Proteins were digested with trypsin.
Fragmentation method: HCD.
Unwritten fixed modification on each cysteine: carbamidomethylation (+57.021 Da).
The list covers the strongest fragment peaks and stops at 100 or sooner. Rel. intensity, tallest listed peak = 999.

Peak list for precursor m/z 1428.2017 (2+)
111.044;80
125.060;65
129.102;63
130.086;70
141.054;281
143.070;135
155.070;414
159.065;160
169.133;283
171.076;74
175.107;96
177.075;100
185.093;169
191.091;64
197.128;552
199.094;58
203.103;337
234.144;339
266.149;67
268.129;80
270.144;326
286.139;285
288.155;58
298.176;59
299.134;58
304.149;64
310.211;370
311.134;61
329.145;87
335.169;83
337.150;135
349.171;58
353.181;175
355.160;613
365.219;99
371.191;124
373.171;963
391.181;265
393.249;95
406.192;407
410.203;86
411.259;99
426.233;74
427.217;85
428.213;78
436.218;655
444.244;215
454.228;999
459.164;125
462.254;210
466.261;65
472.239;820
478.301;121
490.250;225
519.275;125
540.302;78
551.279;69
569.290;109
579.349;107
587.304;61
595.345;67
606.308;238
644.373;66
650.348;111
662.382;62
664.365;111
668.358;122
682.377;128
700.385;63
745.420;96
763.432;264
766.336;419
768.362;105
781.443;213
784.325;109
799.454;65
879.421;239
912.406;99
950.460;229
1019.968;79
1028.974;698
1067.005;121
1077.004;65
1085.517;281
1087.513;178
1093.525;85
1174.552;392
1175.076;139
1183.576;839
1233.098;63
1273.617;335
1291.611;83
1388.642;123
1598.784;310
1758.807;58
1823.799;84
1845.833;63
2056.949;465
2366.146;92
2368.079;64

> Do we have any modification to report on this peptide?
The answer is no.

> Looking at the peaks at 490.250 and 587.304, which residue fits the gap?
The two peaks differ by 97.054; this matches proline (P), residue mass 97.053.

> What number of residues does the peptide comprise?
27 residues in total.

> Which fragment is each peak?
234.144 y2, 349.171 y3, 406.192 y4, 519.275 y5, 606.308 y6, 766.336 y7, 879.421 y8, 950.460 y9, 1087.513 y10, 1174.552 y11, 1273.617 y12, 1388.642 y13, 1598.784 y15, 1758.807 y16, 1845.833 y17, 2056.949 y19, 1028.974 y19^2, 1085.517 y20^2, 2366.146 y22, 1183.576 y22^2, 1233.098 y23^2, 203.103 b2, 304.149 b3, 391.181 b4, 490.250 b5, 587.304 b6, 799.454 b8, 129.102 y1-18, 130.086 y1-17, 1019.968 y19-18^2, 1077.004 y20-17^2, 185.093 b2-18, 286.139 b3-18, 373.171 b4-18, 472.239 b5-18, 569.290 b6-18, 668.358 b7-18, 781.443 b8-18, 175.107 a2, 462.254 a5, 169.133 int VP-28, 197.128 int VP, 270.144 int TSV-18, 288.155 int TSV, 299.134 int PNS, 310.211 int PVL, 459.164 int PNSC

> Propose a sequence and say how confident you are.
TTTSVPVLPNSCPLDVSHAICSIGDSK (prob. 99%)